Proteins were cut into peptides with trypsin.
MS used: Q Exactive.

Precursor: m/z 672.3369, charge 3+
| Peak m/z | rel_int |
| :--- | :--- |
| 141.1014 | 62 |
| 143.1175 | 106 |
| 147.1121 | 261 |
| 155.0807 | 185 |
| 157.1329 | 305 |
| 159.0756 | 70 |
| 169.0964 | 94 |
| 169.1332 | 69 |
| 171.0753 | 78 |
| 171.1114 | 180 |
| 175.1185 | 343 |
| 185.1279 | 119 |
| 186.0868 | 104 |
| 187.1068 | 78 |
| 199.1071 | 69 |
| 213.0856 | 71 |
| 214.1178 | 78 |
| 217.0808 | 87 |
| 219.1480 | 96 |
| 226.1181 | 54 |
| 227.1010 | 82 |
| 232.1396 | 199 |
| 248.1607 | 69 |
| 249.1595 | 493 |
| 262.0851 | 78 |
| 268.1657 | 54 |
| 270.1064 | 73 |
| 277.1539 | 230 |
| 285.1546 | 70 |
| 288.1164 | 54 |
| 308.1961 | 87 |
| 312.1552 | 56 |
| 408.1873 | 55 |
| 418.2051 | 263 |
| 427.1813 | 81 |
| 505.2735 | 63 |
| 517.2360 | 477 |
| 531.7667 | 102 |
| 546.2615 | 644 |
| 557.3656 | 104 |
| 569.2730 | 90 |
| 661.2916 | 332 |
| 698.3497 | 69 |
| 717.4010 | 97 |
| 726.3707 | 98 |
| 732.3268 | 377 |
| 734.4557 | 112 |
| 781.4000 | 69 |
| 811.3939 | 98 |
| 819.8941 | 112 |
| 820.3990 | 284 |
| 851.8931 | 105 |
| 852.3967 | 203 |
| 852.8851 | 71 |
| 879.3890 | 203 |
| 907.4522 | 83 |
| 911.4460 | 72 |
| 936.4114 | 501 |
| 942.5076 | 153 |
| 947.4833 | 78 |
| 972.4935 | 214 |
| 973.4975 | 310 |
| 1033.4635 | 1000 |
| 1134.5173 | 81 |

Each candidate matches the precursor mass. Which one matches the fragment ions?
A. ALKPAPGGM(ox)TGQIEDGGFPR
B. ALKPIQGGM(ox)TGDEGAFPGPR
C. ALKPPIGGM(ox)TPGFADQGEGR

C, peptide ALKPPIGGM(ox)TPGFADQGEGR.

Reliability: high
Fragment assignments:
143.12,int. IG-CO
155.08,int. PG
157.13,a2+
171.11,int. IG
175.12,y1+
185.13,b2+
186.09,int. QG
199.11,int. TP
232.14,y2+
262.09,int. GGM(ox)
268.17,int. PIG
308.20,int. PPI
418.21,y4+
517.24,y10++
546.26,y5+
569.27,int. PPIGGM(ox)
661.29,y6+
726.37,b15-H2O++
732.33,y7+
734.46,b8+
819.89,y17-CH4SO++
851.89,y17++
852.40,y17++ iso1
879.39,y8+
936.41,y9+
972.49,y19++
1033.46,y10+
1134.52,y11+